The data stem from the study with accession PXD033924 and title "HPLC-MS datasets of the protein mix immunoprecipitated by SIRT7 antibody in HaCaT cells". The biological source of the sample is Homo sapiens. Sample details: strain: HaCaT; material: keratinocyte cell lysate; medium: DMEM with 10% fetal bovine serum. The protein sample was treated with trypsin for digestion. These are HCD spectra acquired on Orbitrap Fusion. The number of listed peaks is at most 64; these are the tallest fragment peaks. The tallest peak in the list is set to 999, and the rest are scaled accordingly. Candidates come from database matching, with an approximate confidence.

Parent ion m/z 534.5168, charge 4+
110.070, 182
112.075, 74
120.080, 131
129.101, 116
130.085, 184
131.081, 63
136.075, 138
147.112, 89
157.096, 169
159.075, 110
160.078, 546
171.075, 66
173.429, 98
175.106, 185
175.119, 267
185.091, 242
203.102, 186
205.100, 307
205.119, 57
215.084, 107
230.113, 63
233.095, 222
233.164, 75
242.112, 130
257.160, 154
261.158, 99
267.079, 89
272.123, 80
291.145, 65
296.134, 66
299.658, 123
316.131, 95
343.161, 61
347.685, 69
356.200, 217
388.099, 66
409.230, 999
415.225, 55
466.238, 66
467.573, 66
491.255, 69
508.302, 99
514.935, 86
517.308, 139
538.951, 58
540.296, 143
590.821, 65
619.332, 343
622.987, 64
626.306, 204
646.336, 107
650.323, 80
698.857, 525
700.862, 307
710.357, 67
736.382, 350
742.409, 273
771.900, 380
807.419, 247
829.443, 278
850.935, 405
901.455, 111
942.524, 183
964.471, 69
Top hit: MTTTSAAAYGTHLSPHVPHR
Probability correct: 0.99
Could also be: none in contention
PTMs: none; Formula: C92H143N29O28S; Monoisotopic mass: 2134.0378 Da; Precursor error: +0.1 ppm; Backbone bonds with an ion: 16 of 19; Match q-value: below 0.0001; From protein: Integrin beta-4 (ITGB4, P16144); Species: Homo sapiens
Peak assignments: immonium H at 110.070, SA-28 internal at 131.081, immonium Y at 136.075, SP-28 internal at 157.096, SA internal at 159.075, TT-28 internal at 175.106, y1 at 175.119, SP internal at 185.091, TT internal at 203.102, a2 at 205.100, y3(2+) at 205.119, b2-18 at 215.084, SAA internal at 230.113, b2 at 233.095, GTH internal at 296.134, b3-18 at 316.131, y3 at 409.230, y7(2+) at 415.225, y12(3+) at 467.573, y13(3+) at 491.255, y4 at 508.302, y14(3+) at 514.935, y9(2+) at 540.296, y10(2+) at 590.821, y11(2+) at 619.332, y12(2+) at 700.862, y13(2+) at 736.382, y6 at 742.409, y14(2+) at 771.900, y15(2+) at 807.419, y7 at 829.443, y16(2+) at 850.935, y17(2+) at 901.455, y8 at 942.524